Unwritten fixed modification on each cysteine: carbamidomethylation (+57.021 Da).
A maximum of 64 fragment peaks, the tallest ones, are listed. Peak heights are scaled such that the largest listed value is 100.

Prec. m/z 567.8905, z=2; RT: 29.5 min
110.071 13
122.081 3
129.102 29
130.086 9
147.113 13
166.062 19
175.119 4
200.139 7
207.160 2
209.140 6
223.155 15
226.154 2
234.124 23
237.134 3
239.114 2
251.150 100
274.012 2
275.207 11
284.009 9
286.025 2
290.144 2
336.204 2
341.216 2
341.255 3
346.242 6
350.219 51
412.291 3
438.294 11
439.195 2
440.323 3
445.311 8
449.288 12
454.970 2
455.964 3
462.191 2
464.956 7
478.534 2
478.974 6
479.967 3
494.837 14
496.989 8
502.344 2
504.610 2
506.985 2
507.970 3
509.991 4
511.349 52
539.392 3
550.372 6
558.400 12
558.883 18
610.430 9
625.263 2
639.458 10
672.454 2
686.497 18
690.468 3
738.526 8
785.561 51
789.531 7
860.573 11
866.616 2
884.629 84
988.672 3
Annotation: 251.150: b2, 884.629: y8, 511.349: y9++, 350.219: b3, 785.561: y7, 129.102: y1-H2O, 686.497: y6, 558.883: p-H2O++, 223.155: a2, 494.837: b9++, 147.113: y1, 110.071: imm(H), 449.288: b4, 558.400: y5, 275.207: y2, 860.573: b8, 130.086: y1-NH3, 445.311: y4, 789.531: b7, 200.139: internal AK, 346.242: y3, 209.140: internal HV-CO, 440.323: internal VVKI, 237.134: internal HV, 690.468: b6, 988.672: b9, 412.291: internal KIVA, 341.255: internal VKI, 672.454: b6-H2O, 336.204: internal HVV
Proposed peptide: LHVVKIVAKK
Reliability: very strong, 99%
Could also be: -
Elemental formula: C54H99N15O11
Backbone bonds with an ion: 9 of 9
Source protein: Chloride intracellular channel protein 5 (CLIC5, Q9NZA1)
Neutral mass: 1133.766 Da

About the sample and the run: Source organism: Homo sapiens. Digestion protease: trypsin. Fragmentation was carried out by HCD.